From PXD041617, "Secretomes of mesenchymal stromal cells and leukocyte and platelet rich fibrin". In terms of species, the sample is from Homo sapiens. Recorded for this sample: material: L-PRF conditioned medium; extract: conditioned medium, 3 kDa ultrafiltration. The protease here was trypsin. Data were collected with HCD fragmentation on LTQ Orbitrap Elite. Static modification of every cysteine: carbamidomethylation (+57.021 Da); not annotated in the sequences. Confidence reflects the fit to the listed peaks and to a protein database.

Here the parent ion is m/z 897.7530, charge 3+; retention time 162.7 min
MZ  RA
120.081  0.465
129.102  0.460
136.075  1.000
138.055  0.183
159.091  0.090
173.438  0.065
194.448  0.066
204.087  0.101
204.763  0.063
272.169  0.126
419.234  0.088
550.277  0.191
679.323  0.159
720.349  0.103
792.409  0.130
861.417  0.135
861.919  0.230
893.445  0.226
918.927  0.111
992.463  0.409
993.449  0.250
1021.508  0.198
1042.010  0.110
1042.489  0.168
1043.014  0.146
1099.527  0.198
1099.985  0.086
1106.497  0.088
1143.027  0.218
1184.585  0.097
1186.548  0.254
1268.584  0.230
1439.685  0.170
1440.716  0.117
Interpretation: GVYSSDVFDIFPGTYQTLEMFPR, carrying a sodium ion in place of a proton (+21.982 Da) at an undetermined site [90%]
Source protein: Ceruloplasmin (CP, P00450)
Protein's organism: Homo sapiens
Fragment matches: 120.08 F immonium | 129.10 a2 | 136.08 Y immonium | 272.17 y2 | 419.23 y3 | 550.28 y4 | 679.32 y5 | 720.35 y12++ | 792.41 y6 | 893.45 y7 | 918.93 y15++ | 992.46 y16++ | 1021.51 y8 | 1042.01 y17++ | 1099.53 y18++ | 1143.03 y19++ | 1184.59 y9 | 1186.55 y20++ | 1268.58 y10-NH3 | 1439.69 y12